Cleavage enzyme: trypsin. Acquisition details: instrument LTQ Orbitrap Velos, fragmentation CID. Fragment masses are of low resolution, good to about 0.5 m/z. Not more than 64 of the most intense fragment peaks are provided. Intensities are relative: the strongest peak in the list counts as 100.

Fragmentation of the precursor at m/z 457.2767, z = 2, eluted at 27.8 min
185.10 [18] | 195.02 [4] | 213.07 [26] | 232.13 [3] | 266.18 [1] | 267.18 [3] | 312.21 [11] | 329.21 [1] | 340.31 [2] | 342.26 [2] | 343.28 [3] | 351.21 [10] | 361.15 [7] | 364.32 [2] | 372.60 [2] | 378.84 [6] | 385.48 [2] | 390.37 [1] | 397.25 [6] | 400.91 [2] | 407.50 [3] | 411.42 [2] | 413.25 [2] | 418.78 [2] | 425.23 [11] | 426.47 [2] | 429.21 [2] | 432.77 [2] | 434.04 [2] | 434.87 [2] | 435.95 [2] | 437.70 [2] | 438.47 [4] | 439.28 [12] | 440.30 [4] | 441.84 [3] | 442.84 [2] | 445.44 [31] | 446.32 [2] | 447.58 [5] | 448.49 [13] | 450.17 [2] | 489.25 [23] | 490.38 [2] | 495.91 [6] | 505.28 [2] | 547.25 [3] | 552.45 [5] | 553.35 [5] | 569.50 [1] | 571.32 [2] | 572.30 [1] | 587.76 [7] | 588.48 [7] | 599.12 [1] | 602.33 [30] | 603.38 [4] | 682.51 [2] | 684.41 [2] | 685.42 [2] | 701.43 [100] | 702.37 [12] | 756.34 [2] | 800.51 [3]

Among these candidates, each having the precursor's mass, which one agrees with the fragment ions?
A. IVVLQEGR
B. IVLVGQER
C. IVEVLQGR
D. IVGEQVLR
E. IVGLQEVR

Candidate A, IVVLQEGR. Ion matches (b and y): 13 for A, 8 for B, 9 for C, 5 for D and 6 for E.

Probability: 0.99
Peaks accounted for: 185.10 a2, 213.07 b2, 232.13 y2, 312.21 b3, 351.21 y6^2, 361.15 y3, 425.23 b4, 448.49 prec-18^2, 489.25 y4, 490.38 y4 M+1, 553.35 b5, 602.33 y5, 603.38 y5 M+1, 682.51 b6, 701.43 y6, 702.37 y6 M+1, 800.51 y7